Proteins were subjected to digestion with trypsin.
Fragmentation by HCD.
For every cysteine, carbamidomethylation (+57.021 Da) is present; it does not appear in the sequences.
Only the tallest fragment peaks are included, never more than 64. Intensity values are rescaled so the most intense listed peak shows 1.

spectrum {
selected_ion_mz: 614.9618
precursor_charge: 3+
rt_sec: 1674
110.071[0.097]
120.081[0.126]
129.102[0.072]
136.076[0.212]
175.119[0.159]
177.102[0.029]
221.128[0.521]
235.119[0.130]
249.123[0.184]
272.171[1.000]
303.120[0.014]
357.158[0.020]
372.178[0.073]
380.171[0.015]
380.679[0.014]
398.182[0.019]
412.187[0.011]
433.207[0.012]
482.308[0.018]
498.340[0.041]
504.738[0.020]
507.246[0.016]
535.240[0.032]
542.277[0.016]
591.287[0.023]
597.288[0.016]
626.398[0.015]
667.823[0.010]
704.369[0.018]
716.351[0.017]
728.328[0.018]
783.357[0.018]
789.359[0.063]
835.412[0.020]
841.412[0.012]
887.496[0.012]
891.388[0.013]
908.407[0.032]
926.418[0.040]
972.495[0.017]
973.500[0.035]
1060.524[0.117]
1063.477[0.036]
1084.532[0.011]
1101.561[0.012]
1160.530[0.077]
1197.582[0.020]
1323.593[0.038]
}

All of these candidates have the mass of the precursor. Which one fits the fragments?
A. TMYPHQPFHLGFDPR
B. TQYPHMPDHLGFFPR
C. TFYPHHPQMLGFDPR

C, namely TFYPHHPQMLGFDPR.

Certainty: near certain
Peak identities: Imm-H at 110.071; Imm-F at 120.081; Imm-Y at 136.076; y1 at 175.119; a2 at 221.128; PH internal at 235.119; b2 at 249.123; y2 at 272.171; PQM internal at 357.158; PHH internal at 372.178; YPH internal at 398.182; b3 at 412.187; LGFD internal at 433.207; b8(2+) at 504.738; YPHH internal at 535.240; y5 at 591.287; PHHPQ internal at 597.288; y11(2+) at 667.823; y6 at 704.369; y12(2+) at 716.351; PHHPQM internal at 728.328; b6 at 783.357; y7 at 835.412; y9 at 1060.524; y10 at 1197.582